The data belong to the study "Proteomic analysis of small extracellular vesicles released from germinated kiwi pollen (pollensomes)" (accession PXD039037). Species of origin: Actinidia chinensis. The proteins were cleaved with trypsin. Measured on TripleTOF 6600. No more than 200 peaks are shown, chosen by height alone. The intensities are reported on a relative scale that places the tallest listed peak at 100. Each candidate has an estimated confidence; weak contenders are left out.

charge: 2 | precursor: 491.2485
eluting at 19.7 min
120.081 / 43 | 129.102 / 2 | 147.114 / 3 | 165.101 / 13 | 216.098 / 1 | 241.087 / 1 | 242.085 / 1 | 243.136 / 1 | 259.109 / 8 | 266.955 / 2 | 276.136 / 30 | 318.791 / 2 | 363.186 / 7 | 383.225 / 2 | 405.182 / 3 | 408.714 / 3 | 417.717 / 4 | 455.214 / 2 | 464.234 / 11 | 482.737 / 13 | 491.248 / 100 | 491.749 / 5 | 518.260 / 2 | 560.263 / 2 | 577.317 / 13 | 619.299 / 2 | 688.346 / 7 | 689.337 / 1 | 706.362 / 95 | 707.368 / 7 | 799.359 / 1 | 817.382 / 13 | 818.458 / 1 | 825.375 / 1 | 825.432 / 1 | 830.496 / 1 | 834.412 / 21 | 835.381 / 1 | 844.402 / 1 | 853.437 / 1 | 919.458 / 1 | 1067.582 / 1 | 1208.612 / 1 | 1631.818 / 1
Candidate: FQELTSEK
Match probability: 99%
Molecular formula: C43H68N10O16
Theoretical neutral mass: 980.4815 Da
Matched intensity: 92%
Taxon: Actinidia chinensis
Matched peaks: 147.11 is y1 +K; 363.19 is y3 +SE; 464.23 is y4 +T; 577.32 is y5 +L; 706.36 is y6 +E; 834.41 is y7 +Q; 417.72 is y7²⁺; 276.14 is b2 +FQ; 405.18 is b3 +E; 518.26 is b4 +L; 619.30 is b5 +T; 835.38 is b7 +SE; 129.10 is y1-H2O; 688.35 is y6-H2O; 689.34 is y6-NH3; 408.71 is y7-H2O²⁺; 259.11 is b2-NH3; 817.38 is b7-H2O; 482.74 is prec-NH3²⁺; 491.25 is prec²⁺; 243.14 is int(EL); 120.08 is imm. F; 491.75 is prec²⁺ iso1; 707.37 is y6 iso1